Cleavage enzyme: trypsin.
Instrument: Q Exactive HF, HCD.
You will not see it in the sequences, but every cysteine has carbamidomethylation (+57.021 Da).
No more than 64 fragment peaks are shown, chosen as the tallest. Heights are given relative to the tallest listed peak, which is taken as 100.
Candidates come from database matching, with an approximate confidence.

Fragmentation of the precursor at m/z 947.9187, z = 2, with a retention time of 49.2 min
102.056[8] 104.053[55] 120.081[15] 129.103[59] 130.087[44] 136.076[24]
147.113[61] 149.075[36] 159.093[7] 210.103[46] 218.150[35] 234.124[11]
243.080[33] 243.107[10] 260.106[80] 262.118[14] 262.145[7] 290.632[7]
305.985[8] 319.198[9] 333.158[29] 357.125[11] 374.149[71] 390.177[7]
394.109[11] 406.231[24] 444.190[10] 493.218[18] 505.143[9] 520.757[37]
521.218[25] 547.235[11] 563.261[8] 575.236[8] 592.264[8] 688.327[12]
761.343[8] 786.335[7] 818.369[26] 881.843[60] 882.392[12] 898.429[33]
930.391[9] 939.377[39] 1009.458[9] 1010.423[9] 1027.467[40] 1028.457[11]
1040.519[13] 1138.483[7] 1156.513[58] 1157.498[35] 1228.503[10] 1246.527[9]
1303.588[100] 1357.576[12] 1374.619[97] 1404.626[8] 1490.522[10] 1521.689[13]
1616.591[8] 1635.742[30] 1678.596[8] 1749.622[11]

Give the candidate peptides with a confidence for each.
MQNFAFEESYRETDK
Probability correct: 99%
Other contenders: none

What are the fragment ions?
1303.588 y10, 1374.619 y11, 260.106 b2, 374.149 b3, 147.113 y1, 129.103 y1-18, 1156.513 y9, 104.053 immonium M, 130.087 y1-17, 1027.467 y8, 898.429 y7, 243.080 b2-17, 1635.742 y13, 333.158 int(NFA), 818.369 y13^2, 521.218 b4, 136.076 immonium Y, 120.081 immonium F, 262.118 int(NF), 1521.689 y12, 882.392 y14^2, 234.124 int(NF-28), 357.125 b3-17, 243.107 int(QN), 1009.458 y8-18, 102.056 immonium E, 761.343 y12^2, 390.177 int(QNF)

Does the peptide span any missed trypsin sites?
1, after R11.

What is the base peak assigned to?
Peak m/z 1303.588 -> y10: the last 10 residues (FEESYRETDK), charge 1+.

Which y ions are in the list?
y1, y7, y8, y9, y10, y11, y12, y13 and y14.

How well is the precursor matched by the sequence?
Error +1.3 ppm vs. calculated m/z 947.9174.